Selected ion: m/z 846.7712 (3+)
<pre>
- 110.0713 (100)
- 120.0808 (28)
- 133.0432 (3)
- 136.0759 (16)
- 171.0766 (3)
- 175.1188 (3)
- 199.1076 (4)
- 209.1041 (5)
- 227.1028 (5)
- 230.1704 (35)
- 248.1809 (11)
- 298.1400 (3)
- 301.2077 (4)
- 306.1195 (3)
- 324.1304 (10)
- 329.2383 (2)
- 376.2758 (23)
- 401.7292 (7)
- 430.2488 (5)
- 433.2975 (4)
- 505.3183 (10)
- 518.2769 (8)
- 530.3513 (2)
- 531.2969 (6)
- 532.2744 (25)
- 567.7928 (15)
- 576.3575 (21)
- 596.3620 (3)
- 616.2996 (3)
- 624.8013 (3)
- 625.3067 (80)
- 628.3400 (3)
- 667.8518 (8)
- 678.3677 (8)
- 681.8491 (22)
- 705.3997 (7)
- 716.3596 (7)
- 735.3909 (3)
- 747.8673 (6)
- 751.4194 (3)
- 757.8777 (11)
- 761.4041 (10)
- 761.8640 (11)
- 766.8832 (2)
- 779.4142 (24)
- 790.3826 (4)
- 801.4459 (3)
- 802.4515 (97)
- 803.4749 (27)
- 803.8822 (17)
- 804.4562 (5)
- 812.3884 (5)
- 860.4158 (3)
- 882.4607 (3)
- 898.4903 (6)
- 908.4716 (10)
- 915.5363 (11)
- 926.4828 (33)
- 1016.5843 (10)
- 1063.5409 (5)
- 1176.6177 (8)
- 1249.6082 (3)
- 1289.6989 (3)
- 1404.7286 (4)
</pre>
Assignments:
376.2758 → y_1+
505.3183 → y_2+
576.3575 → y_3+
705.3997 → y_4+
802.4515 → y_5+
401.7292 → y_5++
915.5363 → y_6+
1016.5843 → y_7+
1176.6177 → y_8+
1289.6989 → y_9+
1404.7286 → y_10+
301.2077 → b_1+
430.2488 → b_2+
531.2969 → b_3+
678.3677 → b_4+
779.4142 → b_5+
926.4828 → b_6+
1063.5409 → b_7+
532.2744 → b_7++
567.7928 → b_8++
1249.6082 → b_9+
625.3067 → b_9++
681.8491 → b_10++
761.8640 → b_11++
812.3884 → b_12++
761.4041 → b_5-H2O+
908.4716 → b_6-H2O+
616.2996 → b_9-H2O++
751.4194 → a_5+
898.4903 → a_6+
199.1076 → internal-PE-CO
209.1041 → internal-HA
227.1028 → internal-PE
298.1400 → internal-PEA
324.1304 → internal-HAD
110.0713 → immonium H
120.0808 → immonium F
133.0432 → immonium C(cam)
230.1704 → whole tag
Match: (tmt)-AETFTFHADLC(cam)TLPEAEK(tmt)
Reliability: high, 99%
Next best: none
Modifications: a TMT 6/10/11-plex tag on the N-terminus, carbamidomethylation on C11 and a TMT 6/10/11-plex tag on K18
Chemical formula: C108[13C]8H178N24[15N]2O35S
Calculated monoisotopic mass: 2537.2878 Da
Explained intensity: 81%
Backbone bonds with an ion: 17 of 17
Source protein: Albumin (ALB, P49822)
Residues: 528-545
Species: Canis lupus

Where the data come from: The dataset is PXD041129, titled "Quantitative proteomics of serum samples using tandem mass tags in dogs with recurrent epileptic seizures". Sampled organism(s): Canis lupus. Digested with trypsin. The spectra were recorded on Q Exactive.